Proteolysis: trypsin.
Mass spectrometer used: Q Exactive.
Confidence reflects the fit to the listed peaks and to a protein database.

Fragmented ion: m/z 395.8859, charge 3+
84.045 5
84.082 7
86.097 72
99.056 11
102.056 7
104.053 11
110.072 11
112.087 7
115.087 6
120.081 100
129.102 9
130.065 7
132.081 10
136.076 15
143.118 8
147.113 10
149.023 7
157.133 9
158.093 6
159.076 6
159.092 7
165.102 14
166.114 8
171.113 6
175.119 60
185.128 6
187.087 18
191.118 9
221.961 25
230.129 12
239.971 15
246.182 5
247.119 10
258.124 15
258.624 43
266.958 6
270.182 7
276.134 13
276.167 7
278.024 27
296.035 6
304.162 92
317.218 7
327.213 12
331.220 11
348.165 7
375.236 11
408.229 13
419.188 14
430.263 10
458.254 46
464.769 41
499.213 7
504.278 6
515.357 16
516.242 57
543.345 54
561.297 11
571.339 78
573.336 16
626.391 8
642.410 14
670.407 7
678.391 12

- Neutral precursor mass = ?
  The neutral mass is 1184.636 Da, from (m/z − 1.00728) × 3.

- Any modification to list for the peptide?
  Nope.

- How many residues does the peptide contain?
  Residue count: 10.

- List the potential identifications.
  RGLMLVPDER - 0.99

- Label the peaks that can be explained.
  84.05 (Imm-E-H2O); 86.10 (Imm-L/I); 99.06 (b2-NH3++); 102.06 (Imm-E); 104.05 (Imm-M); 112.09 (Imm-R-NH3); 143.12 (int. GL-CO); 158.09 (y1-NH3+); 171.11 (int. GL); 175.12 (y1+); 258.62 (y4++); 304.16 (y2+); 327.21 (b3+); 419.19 (y3+); 458.25 (b4+); 499.21 (y4-NH3+); 516.24 (y4+); 543.35 (a5+); 571.34 (b5+); 642.41 (a6+); 670.41 (b6+)